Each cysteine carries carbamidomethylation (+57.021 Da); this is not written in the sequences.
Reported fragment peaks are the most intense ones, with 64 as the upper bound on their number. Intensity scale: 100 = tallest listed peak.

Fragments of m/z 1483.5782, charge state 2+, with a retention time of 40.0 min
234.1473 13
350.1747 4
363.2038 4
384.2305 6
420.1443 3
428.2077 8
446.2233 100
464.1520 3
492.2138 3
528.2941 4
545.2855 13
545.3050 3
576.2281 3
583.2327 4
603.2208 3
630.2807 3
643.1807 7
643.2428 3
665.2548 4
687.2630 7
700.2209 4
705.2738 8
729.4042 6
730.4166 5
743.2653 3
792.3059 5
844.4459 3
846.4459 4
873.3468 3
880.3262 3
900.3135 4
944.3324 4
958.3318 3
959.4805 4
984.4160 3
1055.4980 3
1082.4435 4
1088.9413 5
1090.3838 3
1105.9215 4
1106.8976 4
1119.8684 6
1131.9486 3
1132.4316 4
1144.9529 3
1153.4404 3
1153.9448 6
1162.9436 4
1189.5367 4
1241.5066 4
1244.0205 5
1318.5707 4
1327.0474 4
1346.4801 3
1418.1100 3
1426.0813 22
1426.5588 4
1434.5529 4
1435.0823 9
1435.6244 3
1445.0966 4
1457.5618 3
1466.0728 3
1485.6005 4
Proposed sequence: DTMDLESS(+79.97)SSEEEKEDDDDALVPDSK - very low or DTMDLESSSS(+79.97)EEEKEDDDDALVPDSK - very low or DTMDLESSS(+79.97)SEEEKEDDDDALVPDSK - very low
Protein match: Transport and Golgi organization protein 1 homolog (MIA3, Q5JRA6)
Position in protein: 399-424
Taxon: Homo sapiens
Ions assigned, assuming the first:
y2	234.1473
y4-H2O	428.2077
y4	446.2233
y5	545.2855
b5	576.2281
b6-H2O	687.2630
b6	705.2738
y7	729.4042
b7	792.3059
y8	844.4459
b15-H2O 2+	880.3262
y9	959.4805
y20-H3PO4 2+	1082.4435
b20-H3PO4 2+	1105.9215
y11	1189.5367
y12	1318.5707
y25 2+	1426.0813

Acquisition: The origin of the sample is Homo sapiens. Enzyme used for proteolysis: trypsin. Acquisition was done on autoflex.